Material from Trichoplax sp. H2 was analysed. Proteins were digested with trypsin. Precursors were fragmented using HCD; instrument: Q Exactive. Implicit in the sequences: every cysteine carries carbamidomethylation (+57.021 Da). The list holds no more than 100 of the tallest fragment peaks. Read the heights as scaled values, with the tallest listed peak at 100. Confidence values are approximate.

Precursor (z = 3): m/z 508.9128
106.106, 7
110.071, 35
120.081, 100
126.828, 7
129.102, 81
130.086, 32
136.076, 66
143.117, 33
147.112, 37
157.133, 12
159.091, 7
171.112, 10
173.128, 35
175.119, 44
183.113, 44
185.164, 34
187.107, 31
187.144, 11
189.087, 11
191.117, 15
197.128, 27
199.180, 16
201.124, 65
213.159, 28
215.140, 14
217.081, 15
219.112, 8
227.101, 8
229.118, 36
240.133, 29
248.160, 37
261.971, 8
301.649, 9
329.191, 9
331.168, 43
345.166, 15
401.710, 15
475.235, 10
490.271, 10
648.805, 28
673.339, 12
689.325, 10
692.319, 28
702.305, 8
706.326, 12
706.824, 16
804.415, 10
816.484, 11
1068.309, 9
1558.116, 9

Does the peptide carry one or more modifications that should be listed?
No, there is none to report.

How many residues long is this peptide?
Its length is 12 residues.

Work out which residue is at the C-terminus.
Lysine, i.e. K.

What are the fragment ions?
147.112: y1 +K
248.160: y2 +T
692.319: y5 +WEE
475.235: y7^2 +KE
648.805: y10^2 +AFE
706.326: y11^2 +D
229.118: b2 +LD
129.102: y1-18
130.086: y1-17
201.124: a2
120.081: F immonium
159.091: W immonium
706.824: y11^2+i

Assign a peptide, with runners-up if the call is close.
1. LDAFEKEWEETK	0.99

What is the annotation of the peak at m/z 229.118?
The peak at m/z 229.118 is the ion b2, which here means the first 2 residues (LD), charge 1+.

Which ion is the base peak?
For m/z 120.081, the assignment is F immonium: the immonium ion of phenylalanine.